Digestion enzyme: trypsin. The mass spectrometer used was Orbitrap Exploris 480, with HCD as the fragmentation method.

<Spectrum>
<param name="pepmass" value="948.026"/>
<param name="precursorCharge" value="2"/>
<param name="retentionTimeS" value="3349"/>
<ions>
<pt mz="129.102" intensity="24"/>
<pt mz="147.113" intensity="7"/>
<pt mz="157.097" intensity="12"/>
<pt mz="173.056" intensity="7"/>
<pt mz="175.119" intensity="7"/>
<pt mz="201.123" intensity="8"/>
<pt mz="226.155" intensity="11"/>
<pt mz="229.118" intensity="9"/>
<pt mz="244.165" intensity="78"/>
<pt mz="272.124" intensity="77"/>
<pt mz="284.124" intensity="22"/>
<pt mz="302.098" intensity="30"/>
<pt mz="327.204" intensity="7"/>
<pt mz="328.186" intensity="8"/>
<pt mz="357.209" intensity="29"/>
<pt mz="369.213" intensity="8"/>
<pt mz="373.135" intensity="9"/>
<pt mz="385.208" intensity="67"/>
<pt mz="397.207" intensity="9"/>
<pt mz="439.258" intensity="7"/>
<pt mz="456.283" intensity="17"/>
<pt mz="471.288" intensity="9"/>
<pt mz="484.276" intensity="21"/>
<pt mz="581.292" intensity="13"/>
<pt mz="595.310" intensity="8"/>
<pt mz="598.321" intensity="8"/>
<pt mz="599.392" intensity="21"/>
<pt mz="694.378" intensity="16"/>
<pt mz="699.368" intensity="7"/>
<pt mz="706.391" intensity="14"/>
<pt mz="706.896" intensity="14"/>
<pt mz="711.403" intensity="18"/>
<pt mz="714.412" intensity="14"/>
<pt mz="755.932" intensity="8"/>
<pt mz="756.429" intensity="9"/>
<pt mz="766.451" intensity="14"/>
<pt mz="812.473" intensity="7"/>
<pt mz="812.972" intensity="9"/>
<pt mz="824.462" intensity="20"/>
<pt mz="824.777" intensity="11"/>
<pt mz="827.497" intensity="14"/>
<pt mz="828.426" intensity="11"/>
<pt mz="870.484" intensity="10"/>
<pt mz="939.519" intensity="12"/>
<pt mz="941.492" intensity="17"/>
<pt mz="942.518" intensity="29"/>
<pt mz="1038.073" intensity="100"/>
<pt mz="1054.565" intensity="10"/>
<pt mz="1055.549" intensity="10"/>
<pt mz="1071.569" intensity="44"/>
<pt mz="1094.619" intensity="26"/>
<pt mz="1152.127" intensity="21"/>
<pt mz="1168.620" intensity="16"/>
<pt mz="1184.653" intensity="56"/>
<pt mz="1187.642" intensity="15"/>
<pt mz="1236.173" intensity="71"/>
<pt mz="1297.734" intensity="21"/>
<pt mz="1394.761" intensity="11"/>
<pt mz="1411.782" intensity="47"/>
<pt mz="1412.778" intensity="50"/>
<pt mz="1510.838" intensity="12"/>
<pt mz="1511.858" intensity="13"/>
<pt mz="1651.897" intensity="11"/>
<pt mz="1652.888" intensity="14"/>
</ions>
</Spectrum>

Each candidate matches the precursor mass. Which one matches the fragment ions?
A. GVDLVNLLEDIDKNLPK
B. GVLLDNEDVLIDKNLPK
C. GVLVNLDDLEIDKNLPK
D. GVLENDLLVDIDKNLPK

Best fit: A

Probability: 0.99
Labelled peaks: 244.165 [y(2)], 272.124 [b(3)], 385.208 [b(4)], 1184.653 [y(10)], 1412.778 [y(12) isotope], 1411.782 [y(12)], 1071.569 [y(9)], 942.518 [y(8)], 129.102 [a(2)], 599.392 [y(5)], 1297.734 [y(11)], 484.276 [b(5)], 711.403 [b(7)], 456.283 [a(5)], 694.378 [b(7)-NH3], 706.896 [y(12)^2+ isotope], 827.497 [y(7)], 706.391 [y(12)^2+], 1652.888 [b(15) isotope], 714.412 [y(6)], 581.292 [b(6)-NH3], 939.519 [precursor-NH3^2+], 1510.838 [y(13)], 157.097 [b(2)], 1651.897 [b(15)], 226.155 [y(2)-H2O], 1394.761 [y(12)-NH3], 471.288 [y(4)], 756.429 [y(13)^2+ isotope], 812.972 [y(14)^2+ isotope], 229.118 [internal-DL], 328.186 [internal-VDL], 201.123 [internal-DL-CO], 598.321 [b(6)], 755.932 [y(13)^2+], 147.113 [y(1)], 812.473 [y(14)^2+], 327.204 [internal-LVN]